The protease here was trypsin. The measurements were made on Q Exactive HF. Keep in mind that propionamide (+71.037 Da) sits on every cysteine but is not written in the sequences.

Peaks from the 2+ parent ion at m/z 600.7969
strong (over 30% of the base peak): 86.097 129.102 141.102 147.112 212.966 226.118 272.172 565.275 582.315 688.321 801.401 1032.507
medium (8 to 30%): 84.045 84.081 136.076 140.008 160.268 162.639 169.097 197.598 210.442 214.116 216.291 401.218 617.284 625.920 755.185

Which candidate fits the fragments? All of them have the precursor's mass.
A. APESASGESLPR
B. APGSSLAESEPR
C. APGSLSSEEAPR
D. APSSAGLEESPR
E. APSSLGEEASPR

The answer is B, APGSSLAESEPR. Matched b and y ions per candidate: 4 for A, 9 for B, 6 for C, 5 for D and 5 for E.

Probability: 0.99
Peak identities:
565.275  y11^2
86.097  L/I immonium
1032.507  y10
141.102  a2
688.321  y6
272.172  y2
801.401  y7
226.118  b3
617.284  y5
169.097  b2
401.218  y3
84.045  E-H2O immonium